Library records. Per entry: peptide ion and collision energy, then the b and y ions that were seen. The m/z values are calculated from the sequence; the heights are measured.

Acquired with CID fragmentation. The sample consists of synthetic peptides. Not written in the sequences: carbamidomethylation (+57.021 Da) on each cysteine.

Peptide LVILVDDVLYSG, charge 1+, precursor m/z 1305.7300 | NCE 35
439.22   1 <y4> / 538.29   5 <y5> / 653.31   5 <y6> / 768.34   20 <y7> / 867.41   40 <y8> / 980.49   54 <y9>
1093.58   2 <y10> / 1143.67   100 <b10> / 1230.70   88 <b11>

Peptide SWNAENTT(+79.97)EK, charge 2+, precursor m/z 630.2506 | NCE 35
274.12   53 <b2> / 276.16   4 <y2> / 388.16   10 <b3> / 457.17   14 <y3> / 459.20   20 <b4> / 493.69   5 <y8++>
558.22   8 <y4> / 586.73   8 <y9++> / 588.24   10 <b5> / 672.26   22 <y5> / 702.28   6 <b6> / 801.30   29 <y6>
803.33   6 <b7> / 872.34   45 <y7> / 984.35   1 <b8> / 986.38   100 <y8> / 1113.39   3 <b9>

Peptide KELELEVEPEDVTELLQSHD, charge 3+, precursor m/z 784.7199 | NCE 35
243.60   2 <y4++> / 271.10   6 <y2> / 356.68   2 <y6++> / 358.14   18 <y3> / 371.23   2 <b3> / 371.70   2 <b6++>
421.21   2 <y7++> / 471.73   6 <y8++> / 486.19   34 <y4> / 500.27   5 <b4> / 521.26   4 <y9++> / 534.28   3 <b9++>
578.78   3 <y10++> / 598.81   4 <b10++> / 599.28   42 <y5> / 613.36   11 <b5> / 643.30   5 <y11++> / 656.32   16 <b11++>
691.83   61 <y12++> / 705.85   36 <b12++> / 712.36   29 <y6> / 742.40   14 <b6> / 756.35   85 <y13++> / 805.88   5 <y14++>
820.90   34 <b14++> / 841.47   39 <b7> / 870.40   9 <y15++> / 877.44   64 <b15++> / 926.94   4 <y16++> / 933.98   100 <b16++>
942.45   37 <y8> / 970.51   43 <b8> / 991.47   4 <y17++> / 998.01   61 <b17++> / 1041.52   23 <y9> / 1048.01   5 <y18++>
1067.56   3 <b9> / 1110.06   5 <b19++> / 1112.53   7 <y19++> / 1156.55   4 <y10> / 1196.60   6 <b10> / 1285.59   2 <y11>
1311.63   4 <b11> / 1382.64   4 <y12> / 1410.70   3 <b12> / 1511.75   1 <b13>

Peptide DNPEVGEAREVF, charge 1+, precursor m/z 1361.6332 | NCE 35
621.34   10 <y5> / 807.40   1 <y7> / 906.47   13 <y8> / 968.44   3 <b9> / 1035.51   4 <y9> / 1097.49   5 <b10>
1132.56   9 <y10> / 1196.55   4 <b11> / 1246.61   100 <y11>

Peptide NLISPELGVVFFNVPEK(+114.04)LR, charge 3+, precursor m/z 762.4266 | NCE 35
228.13   2 <b2> / 341.22   12 <b3> / 428.25   4 <b4> / 530.34   1 <y3> / 558.81   2 <y8++> / 632.35   1 <y9++>
654.35   3 <b6> / 681.88   1 <y10++> / 756.44   4 <y5> / 855.50   2 <y6> / 929.51   19 <y15++> / 969.55   2 <y7>
973.03   100 <y16++> / 999.54   3 <b17++> / 1056.08   2 <b18++> / 1116.62   1 <y8> / 1263.68   1 <y9>

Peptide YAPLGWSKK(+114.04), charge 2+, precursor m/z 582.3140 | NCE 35
235.11   2 <b2> / 261.16   2 <y1> / 332.16   1 <b3> / 389.25   4 <y2> / 416.74   3 <y6++> / 445.24   2 <b4>
452.24   1 <b8++> / 465.26   100 <y7++> / 476.28   5 <y3> / 500.78   7 <y8++> / 502.27   3 <b5> / 662.36   4 <y4>
688.35   3 <b6> / 719.38   9 <y5> / 832.47   2 <y6> / 903.47   1 <b8> / 929.52   7 <y7>

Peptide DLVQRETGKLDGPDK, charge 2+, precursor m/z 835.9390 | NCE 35
328.19   1 <b3> / 359.19   3 <y3> / 416.21   44 <y4> / 514.28   2 <b9++> / 531.24   8 <y5> / 570.82   5 <b10++>
608.32   2 <y11++> / 612.35   3 <b5> / 628.34   14 <b11++> / 644.33   9 <y6> / 656.85   2 <b12++> / 672.35   3 <y12++>
705.37   11 <b13++> / 721.88   8 <y13++> / 741.39   6 <b6> / 762.89   100 <b14++> / 772.42   51 <y7> / 778.43   38 <y14++>
829.44   1 <y8> / 842.44   4 <b7> / 899.46   4 <b8> / 930.49   5 <y9> / 1027.55   20 <b9> / 1059.53   3 <y10>
1140.64   18 <b10> / 1215.63   1 <y11> / 1255.66   76 <b11> / 1312.69   5 <b12> / 1524.77   1 <b14>

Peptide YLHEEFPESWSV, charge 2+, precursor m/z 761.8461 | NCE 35
391.20   6 <y3> / 414.21   2 <b3> / 478.23   5 <y4> / 543.26   5 <b4> / 566.75   4 <b9++> / 607.27   3 <y5>
623.77   2 <y10++> / 659.79   56 <b10++> / 672.30   14 <b5> / 680.31   6 <y11++> / 703.31   100 <b11++> / 704.33   70 <y6>
819.37   69 <b6> / 851.39   9 <y7> / 916.42   2 <b7> / 980.44   1 <y8> / 1045.46   23 <b8> / 1132.49   21 <b9>
1318.57   29 <b10>